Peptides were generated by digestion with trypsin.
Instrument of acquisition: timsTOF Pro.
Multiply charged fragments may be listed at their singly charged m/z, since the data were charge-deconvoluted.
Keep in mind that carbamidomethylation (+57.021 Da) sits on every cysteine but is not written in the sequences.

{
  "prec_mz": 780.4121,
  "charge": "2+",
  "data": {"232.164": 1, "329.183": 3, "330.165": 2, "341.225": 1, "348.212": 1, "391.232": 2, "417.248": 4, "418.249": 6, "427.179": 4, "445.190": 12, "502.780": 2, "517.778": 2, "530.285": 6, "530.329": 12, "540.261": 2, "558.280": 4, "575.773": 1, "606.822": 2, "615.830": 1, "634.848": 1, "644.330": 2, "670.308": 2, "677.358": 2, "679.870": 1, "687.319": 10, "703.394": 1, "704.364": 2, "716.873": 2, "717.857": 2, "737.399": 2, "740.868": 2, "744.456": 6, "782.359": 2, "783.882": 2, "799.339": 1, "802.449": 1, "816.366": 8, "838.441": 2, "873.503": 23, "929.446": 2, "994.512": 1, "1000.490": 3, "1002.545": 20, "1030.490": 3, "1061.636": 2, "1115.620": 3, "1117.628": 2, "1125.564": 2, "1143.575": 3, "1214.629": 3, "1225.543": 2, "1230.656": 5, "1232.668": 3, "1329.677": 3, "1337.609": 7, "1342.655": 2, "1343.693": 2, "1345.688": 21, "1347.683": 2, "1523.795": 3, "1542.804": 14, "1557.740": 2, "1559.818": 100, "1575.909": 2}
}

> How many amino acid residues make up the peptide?
13 amino acid residues.

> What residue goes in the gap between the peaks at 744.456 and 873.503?
Measured gap 129.047 versus residue mass 129.043: a match to glutamate (E).

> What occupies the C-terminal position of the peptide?
K = lysine.

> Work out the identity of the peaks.
417.248 (y4), 530.329 (y5 +L), 744.456 (y6 +K(+86.04)), 873.503 (y7 +E), 1002.545 (y8 +E), 1115.620 (y9 +L), 1230.656 (y10 +D), 615.830 (y10^2+), 1345.688 (y11 +D), 330.165 (b3 +TID), 445.190 (b4 +D), 558.280 (b5 +L), 687.319 (b6 +E), 816.366 (b7 +E), 1030.490 (b8 +K(+86.04)), 1143.575 (b9 +L), 1214.629 (b10 +A), 1342.655 (b11 +Q), 329.183 (y3-NH3), 606.822 (y10-H2O^2+), 427.179 (b4-H2O), 540.261 (b5-H2O), 1125.564 (b9-H2O), 530.285 (a5), 1559.818 (precursor)

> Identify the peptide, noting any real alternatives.
- TIDDLEEK(+86.04)LAQAK - fairly high

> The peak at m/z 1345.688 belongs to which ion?
Peak m/z 1345.688 -> y11: the last 11 residues (DDLEEKLAQAK), charge 1+.

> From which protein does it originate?
Tropomyosin alpha-4 chain (Tpm4, Q6IRU2), residues 216 to 228.